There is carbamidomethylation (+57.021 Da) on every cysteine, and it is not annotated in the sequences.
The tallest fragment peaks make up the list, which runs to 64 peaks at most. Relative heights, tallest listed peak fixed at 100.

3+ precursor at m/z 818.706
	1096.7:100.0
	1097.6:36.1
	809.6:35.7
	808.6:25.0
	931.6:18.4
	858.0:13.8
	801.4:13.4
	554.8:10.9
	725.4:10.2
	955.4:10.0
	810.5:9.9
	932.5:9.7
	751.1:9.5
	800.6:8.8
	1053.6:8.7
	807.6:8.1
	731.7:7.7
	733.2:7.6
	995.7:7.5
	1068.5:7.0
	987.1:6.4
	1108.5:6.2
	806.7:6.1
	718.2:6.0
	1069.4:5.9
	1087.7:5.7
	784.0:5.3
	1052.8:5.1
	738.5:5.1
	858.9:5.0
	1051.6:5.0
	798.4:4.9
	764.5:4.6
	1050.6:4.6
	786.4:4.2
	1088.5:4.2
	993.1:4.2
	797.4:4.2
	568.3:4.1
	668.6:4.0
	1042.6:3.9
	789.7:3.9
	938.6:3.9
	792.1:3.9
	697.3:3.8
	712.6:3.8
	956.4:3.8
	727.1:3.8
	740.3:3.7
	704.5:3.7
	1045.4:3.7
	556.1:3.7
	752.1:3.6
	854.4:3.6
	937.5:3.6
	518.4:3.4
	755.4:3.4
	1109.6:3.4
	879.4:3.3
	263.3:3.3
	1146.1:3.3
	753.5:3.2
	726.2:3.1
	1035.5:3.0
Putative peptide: YVSDQFVDNYDPTIEDSYRK
P(correct): 0.99
Chemical formula: C109H156N26O39
Calculated monoisotopic mass: 2453.1023 Da
Bond coverage: 8 of 19
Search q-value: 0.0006
Neutral mass: 2453.096 Da
Explained peaks:
	1096.7:100.0 y18²⁺
	1097.6:36.1 unassigned
	809.6:35.7 unassigned
	808.6:25.0 y13²⁺
	931.6:18.4 y15²⁺
	858.0:13.8 y14²⁺
	801.4:13.4 unassigned
	554.8:10.9 y9²⁺
	725.4:10.2 unassigned
	955.4:10.0 unassigned
	810.5:9.9 unassigned
	932.5:9.7 unassigned
	751.1:9.5 y12²⁺
	800.6:8.8 unassigned
	1053.6:8.7 unassigned
	807.6:8.1 unassigned
	731.7:7.7 unassigned
	733.2:7.6 unassigned
	995.7:7.5 unassigned
	1068.5:7.0 b9
	987.1:6.4 unassigned
	1108.5:6.2 y9
	806.7:6.1 unassigned
	718.2:6.0 unassigned
	1069.4:5.9 b9+i
	1087.7:5.7 unassigned
	784.0:5.3 unassigned
	1052.8:5.1 unassigned
	738.5:5.1 unassigned
	858.9:5.0 unassigned
	1051.6:5.0 unassigned
	798.4:4.9 unassigned
	764.5:4.6 unassigned
	1050.6:4.6 unassigned
	786.4:4.2 unassigned
	1088.5:4.2 unassigned
	993.1:4.2 unassigned
	797.4:4.2 y6
	568.3:4.1 unassigned
	668.6:4.0 unassigned
	1042.6:3.9 unassigned
	789.7:3.9 unassigned
	938.6:3.9 unassigned
	792.1:3.9 unassigned
	697.3:3.8 unassigned
	712.6:3.8 unassigned
	956.4:3.8 unassigned
	727.1:3.8 unassigned
	740.3:3.7 b6
	704.5:3.7 unassigned
	1045.4:3.7 unassigned
	556.1:3.7 unassigned
	752.1:3.6 unassigned
	854.4:3.6 unassigned
	937.5:3.6 unassigned
	518.4:3.4 unassigned
	755.4:3.4 unassigned
	1109.6:3.4 y9+i
	879.4:3.3 unassigned
	263.3:3.3 b2
	1146.1:3.3 unassigned
	753.5:3.2 unassigned
	726.2:3.1 unassigned
	1035.5:3.0 unassigned

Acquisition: The sample was sourced from Magallana gigas. Conditions of this sample: material: gill mitochondria; extract: phosphoprotein-enriched mitochondrial proteins. enzyme=trypsin. Fragment m/z values are accurate only to about 0.5.